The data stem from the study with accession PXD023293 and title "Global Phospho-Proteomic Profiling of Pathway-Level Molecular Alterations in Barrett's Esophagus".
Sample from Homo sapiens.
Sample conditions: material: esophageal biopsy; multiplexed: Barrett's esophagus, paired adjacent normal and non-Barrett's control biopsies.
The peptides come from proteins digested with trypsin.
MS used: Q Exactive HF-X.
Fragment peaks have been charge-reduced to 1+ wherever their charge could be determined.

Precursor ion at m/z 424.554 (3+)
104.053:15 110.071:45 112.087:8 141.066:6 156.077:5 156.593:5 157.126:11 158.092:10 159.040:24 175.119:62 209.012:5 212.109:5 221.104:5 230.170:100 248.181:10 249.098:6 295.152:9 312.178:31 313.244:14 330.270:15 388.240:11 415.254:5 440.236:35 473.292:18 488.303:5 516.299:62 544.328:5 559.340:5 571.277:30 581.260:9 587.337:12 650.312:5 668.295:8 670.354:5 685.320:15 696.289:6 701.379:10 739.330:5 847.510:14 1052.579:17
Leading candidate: DK[TMT6plex]NNMQHR
Probability correct: 99%
Mods: a TMT 6/10/11-plex tag on K2
Elemental formula: C48[13C]4H87N18[15N]O16S
Explained intensity: 63%
Backbone bonds with an ion: 6 of 7
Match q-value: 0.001
Protein: Heterogeneous nuclear ribonucleoprotein H3 (HNRNPH3, P31942)
Protein positions: 254-261
Neutral mass: 1270.640 Da
What each peak is: 175.119 [y1] | 312.178 [y2] | 156.593 [y2++] | 440.236 [y3] | 571.277 [y4] | 685.320 [y5] | 473.292 [b2] | 587.337 [b3] | 701.379 [b4] | 158.092 [y1-NH3] | 295.152 [y2-NH3] | 212.109 [y3-NH3++] | 668.295 [y5-NH3] | 559.340 [a3] | 104.053 [immonium M] | 110.071 [immonium H] | 112.087 [immonium R-NH3] | 230.170 [cleaved tag]